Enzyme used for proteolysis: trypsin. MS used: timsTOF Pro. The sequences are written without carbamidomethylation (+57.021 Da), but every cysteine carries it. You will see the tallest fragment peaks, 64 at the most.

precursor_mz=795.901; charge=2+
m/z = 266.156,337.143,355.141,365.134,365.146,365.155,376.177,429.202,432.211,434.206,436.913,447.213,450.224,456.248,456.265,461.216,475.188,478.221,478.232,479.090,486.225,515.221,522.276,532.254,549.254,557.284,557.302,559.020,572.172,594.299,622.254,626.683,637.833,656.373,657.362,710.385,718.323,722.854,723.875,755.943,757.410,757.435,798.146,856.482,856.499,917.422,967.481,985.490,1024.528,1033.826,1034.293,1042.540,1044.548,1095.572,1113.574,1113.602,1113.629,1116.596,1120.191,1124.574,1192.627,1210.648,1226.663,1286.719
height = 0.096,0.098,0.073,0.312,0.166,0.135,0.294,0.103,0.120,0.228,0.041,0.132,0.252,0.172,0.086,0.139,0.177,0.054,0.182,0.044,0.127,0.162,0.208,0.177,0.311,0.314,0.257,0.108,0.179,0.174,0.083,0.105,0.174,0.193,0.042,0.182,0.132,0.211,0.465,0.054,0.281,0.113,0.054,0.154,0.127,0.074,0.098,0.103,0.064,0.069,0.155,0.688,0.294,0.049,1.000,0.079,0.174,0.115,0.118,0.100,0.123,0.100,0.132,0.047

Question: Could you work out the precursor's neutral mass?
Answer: From (m/z − 1.00728) × 2 we get 1589.787 Da.

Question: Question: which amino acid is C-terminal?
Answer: Lysine [K].

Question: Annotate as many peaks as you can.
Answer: y4+ (456.248) | y5+ +T (557.302) | y6+ +V (656.373) | y7+ +T (757.410) | y8+ +V (856.482) | y10+ +GE (1042.540) | y11+ +A (1113.602) | y12+ +I (1226.663) | y14++ +YG (723.875) | b4+ (365.146) | b5+ +I (478.232) | b6+ +A (549.254) | b15++ (722.854) | y10-H2O+ (1024.528) | y11-H2O+ (1095.572) | b10-H2O+ (917.422)

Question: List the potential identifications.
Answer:
* GSYGIAGEVTVTTAHK, very high

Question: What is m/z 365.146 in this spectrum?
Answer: The ion observed at m/z 365.146 is b4+. It represents the first 4 residues (GSYG), charge 1+.

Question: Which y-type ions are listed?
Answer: y4, y5, y6, y7, y8, y10, y11, y12 and y14.

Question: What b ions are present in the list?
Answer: b4, b5, b6 and b15.

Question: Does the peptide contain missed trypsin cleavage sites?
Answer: Missed sites: 0.